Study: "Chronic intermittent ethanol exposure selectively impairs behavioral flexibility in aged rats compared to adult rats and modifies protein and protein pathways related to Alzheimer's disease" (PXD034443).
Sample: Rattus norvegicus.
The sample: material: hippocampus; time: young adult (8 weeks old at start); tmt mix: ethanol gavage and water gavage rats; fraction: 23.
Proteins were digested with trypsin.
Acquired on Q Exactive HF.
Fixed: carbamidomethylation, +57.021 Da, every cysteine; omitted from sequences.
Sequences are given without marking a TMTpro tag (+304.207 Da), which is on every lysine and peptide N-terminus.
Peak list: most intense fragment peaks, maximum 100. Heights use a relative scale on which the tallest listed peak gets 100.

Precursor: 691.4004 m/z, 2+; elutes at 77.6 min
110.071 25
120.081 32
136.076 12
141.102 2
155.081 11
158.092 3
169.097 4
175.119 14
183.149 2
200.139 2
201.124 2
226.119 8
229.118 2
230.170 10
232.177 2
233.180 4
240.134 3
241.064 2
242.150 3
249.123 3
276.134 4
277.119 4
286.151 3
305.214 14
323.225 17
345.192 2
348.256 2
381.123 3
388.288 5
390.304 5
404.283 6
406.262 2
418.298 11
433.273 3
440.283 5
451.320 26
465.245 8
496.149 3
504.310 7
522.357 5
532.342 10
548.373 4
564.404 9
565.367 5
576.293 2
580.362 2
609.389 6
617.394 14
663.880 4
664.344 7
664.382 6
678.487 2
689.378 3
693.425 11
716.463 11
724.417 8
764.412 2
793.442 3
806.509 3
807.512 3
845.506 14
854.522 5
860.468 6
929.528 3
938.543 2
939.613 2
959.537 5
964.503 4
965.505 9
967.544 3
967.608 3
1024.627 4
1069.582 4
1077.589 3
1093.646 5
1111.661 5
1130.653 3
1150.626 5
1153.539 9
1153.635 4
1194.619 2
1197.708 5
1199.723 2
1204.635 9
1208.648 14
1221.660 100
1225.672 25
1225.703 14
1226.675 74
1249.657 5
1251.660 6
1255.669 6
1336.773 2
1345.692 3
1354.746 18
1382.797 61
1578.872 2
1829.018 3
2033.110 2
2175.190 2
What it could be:
1. IFQLCLQR (prob. 90%)
Modified residues: only the fixed ones
Calculated monoisotopic mass: 1380.7872 Da
Mass error: -0.7 ppm
Backbone bonds with an ion: 5 of 7
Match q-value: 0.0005
Neutral mass: 1380.786 Da
Residues the ladder does not order: C5-Q7
Labelled peaks: 120.081 -> imm. F, 175.119 -> y1, 305.214 -> whole tag, 693.425 -> b3, 418.298 -> b1, 390.304 -> a1, 565.367 -> b2, 964.503 -> y7, 806.509 -> b4, 689.378 -> y5, 286.151 -> y2-NH3, 158.092 -> y1-NH3, 576.293 -> y4, 345.192 -> y5^2
Likely co-fragmented peptide: QALVEFENIDSAK/3 at m/z 691.39, with 451.320 -> y1, 504.310 -> b2, 522.357 -> y2, 609.389 -> y3, 617.394 -> b3, 716.463 -> b4, 724.417 -> y4, 845.506 -> b5